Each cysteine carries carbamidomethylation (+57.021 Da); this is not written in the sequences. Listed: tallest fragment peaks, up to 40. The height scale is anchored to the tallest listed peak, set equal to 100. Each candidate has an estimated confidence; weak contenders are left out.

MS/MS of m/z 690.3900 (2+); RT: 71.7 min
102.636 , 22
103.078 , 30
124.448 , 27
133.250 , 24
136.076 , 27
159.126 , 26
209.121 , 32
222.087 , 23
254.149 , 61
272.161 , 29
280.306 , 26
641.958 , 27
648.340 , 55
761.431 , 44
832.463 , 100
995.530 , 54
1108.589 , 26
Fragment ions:
648.340	y5
761.431	y6
832.463	y7
995.530	y8
272.161	b3
254.149	b3-H2O
136.076	Y immonium
Best match: LSALYALWSLSR
ID confidence: 0.90
Modifications: none; Elemental formula: C65H102N16O17; Calculated monoisotopic mass: 1378.7609 Da; Mass error: +3.3 ppm; Cleavages seen: 5 of 11; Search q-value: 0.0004; From protein: Peroxisomal acyl-coenzyme A oxidase 3 (ACOX3, O15254); Organism: Homo sapiens

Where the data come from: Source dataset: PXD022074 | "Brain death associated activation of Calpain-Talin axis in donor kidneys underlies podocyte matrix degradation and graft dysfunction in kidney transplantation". The sample derives from Homo sapiens. Sample details: run type: fraction series; material: kidney cortex biopsy, pooled; fraction: gel slice 10. Proteins were cut into peptides with trypsin. Source instrument: Q Exactive HF.